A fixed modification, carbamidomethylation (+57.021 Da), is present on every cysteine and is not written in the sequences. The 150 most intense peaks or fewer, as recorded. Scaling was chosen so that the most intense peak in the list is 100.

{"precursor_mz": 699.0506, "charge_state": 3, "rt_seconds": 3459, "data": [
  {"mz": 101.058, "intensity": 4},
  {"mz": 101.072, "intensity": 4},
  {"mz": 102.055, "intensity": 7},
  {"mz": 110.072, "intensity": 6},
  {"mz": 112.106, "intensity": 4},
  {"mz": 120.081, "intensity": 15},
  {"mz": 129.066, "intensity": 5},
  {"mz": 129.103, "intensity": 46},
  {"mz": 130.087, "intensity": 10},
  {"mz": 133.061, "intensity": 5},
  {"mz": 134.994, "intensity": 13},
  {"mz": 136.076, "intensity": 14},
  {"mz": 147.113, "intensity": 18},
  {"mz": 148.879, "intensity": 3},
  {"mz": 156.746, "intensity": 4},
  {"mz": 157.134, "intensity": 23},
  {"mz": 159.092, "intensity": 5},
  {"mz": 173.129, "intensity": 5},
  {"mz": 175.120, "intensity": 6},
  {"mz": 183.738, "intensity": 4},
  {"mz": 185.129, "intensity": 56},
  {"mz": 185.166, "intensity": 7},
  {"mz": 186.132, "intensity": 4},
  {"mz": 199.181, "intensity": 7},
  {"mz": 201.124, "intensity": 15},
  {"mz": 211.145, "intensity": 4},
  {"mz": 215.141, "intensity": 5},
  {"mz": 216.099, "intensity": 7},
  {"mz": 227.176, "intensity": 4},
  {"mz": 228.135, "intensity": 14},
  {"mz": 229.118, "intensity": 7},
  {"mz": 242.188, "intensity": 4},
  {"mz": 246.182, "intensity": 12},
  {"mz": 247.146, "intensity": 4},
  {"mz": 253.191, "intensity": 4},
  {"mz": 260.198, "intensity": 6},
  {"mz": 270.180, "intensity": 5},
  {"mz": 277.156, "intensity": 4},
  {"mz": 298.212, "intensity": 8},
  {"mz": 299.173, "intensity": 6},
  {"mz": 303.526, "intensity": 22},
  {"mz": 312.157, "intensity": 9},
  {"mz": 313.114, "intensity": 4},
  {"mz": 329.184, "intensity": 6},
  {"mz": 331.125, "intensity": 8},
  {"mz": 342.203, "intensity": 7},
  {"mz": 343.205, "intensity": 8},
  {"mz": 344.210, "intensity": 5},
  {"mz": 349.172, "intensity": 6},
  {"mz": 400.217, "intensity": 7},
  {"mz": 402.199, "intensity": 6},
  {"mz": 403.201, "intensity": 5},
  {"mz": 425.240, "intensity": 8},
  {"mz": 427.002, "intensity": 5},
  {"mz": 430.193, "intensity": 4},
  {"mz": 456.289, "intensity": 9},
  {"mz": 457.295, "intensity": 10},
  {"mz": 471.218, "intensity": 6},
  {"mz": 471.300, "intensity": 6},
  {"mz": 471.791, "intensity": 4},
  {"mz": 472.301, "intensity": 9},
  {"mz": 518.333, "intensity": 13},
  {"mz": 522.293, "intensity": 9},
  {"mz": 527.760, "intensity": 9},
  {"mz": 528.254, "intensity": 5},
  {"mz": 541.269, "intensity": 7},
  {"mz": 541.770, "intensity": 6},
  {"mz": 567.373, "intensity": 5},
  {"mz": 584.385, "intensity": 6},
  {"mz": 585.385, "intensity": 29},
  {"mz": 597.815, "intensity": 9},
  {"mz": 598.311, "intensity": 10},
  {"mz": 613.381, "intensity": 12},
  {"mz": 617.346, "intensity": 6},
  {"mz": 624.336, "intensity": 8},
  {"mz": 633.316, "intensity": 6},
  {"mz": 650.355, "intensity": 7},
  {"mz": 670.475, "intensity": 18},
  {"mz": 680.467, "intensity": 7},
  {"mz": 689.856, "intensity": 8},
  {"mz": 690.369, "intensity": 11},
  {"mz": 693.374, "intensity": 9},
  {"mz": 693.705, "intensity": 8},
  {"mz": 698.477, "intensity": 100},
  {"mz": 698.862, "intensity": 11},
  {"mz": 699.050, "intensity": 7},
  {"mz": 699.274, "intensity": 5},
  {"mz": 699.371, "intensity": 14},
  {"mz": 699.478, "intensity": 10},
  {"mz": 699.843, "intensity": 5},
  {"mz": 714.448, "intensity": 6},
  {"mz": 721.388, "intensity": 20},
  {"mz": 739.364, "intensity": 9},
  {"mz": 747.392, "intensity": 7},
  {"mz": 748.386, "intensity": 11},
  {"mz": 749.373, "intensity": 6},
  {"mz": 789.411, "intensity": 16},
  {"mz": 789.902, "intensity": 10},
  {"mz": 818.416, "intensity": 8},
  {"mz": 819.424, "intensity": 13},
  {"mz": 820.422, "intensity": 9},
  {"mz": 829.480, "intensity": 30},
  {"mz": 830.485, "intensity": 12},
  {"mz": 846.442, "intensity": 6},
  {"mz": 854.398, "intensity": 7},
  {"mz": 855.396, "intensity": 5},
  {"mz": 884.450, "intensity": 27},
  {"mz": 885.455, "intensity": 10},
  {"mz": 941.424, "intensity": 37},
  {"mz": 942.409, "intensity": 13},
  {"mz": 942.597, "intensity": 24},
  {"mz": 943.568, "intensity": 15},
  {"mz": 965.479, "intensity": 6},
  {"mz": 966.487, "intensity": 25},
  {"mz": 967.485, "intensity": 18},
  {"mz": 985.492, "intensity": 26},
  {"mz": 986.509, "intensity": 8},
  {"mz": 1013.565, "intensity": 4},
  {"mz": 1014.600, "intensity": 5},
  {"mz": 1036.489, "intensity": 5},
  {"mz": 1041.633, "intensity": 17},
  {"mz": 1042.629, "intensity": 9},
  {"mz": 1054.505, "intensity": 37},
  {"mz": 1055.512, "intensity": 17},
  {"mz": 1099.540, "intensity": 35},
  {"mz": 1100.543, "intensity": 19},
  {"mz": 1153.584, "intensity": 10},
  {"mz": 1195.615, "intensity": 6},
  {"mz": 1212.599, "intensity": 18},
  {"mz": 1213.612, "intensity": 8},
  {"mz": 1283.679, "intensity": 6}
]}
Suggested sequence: KLYLPVDLVISDDFKSDK
Confidence in the match: 0.99
Calculated monoisotopic mass: 2094.1249 Da; Precursor mass error: +2.4 ppm; Backbone bonds with an ion: 12 of 17; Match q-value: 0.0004; Measured neutral mass: 2094.130 Da; Order not shown by the fragments: K1-L2, Y3-L4, P5-V6, F14-K15, S16-D17
Assigned peaks: 120.08: imm. F, 129.10: y1-H2O, 130.09: y1-NH3, 136.08: imm. Y, 147.11: y1, 242.19: b2, 312.16: internal-PVD, 349.17: y3, 425.24: internal-LPVD, 471.22: y8^2, 471.79: b8^2, 518.33: b4, 527.76: y9^2, 624.34: y5, 693.37: prec-NH3^3, 693.71: prec-NH3^3 isotope, 699.05: prec^3, 714.45: b6, 739.36: y6, 789.41: y14^2, 829.48: b7, 830.49: b7 isotope, 854.40: y7, 855.40: y7 isotope, 941.42: y8, 966.49: b17-NH3^2, 1036.49: y9-H2O, 1041.63: b9, 1042.63: b9 isotope, 1054.51: y9, 1055.51: y9 isotope, 1153.58: y10

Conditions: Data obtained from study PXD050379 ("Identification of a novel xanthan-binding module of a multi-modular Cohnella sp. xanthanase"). organism=Cohnella sp. Sample conditions: strain: 56 VKM B-36720; genome: JAZDQE000000000; material: culture supernatant (secretome); extract: in-gel tryptic digest. Proteolysis was carried out with trypsin. Acquired on Q Exactive HF with HCD.